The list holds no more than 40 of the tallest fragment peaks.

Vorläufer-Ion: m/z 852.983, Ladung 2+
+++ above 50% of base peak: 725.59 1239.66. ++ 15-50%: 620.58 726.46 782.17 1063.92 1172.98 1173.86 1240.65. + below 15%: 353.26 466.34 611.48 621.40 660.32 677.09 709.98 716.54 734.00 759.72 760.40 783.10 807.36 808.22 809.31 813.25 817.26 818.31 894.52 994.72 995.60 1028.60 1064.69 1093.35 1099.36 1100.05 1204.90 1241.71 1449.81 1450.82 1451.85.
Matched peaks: y13^2 = 725.59 | y11 = 1239.66 | y14^2 = 782.17 | y11^2 = 620.58 | y11 13C = 1240.65 | y13 13C = 1450.82 | y13 = 1449.81 | y7 = 807.36 | y9 = 995.60 | b5 = 466.34 | y12^2 = 677.09 | y8 = 894.52 | b10-NH3 = 1028.60 | y11-H2O^2 = 611.48 | y13-H2O^2 = 716.54 | b4 = 353.26 | y7 13C = 808.22 | y6 = 660.32
Proposed sequence: AALPLPFTSFSLVDVK (0.99)
Chemical formula: C82H129N17O22
Calculated mass: 1703.9498 Da
Matched intensity: 66%
Bond coverage: 8 of 15
Source protein: Mannosyltransferase (TCDM_05863, V5BHW1)
Residues: 353-368
Taxon: Trypanosoma cruzi
Precursor neutral mass: 1703.951 Da
Order not shown by the fragments: P6-F7, S11-K16

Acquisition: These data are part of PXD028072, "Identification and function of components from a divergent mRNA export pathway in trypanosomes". Source species: Trypanosoma cruzi Dm28c. Conditions of this sample: strain: Dm28c; genotype: wild type. Proteolysis was carried out with trypsin. What were the spectra measured on? LTQ Orbitrap XL ETD. Fragment m/z values are accurate only to about 0.5.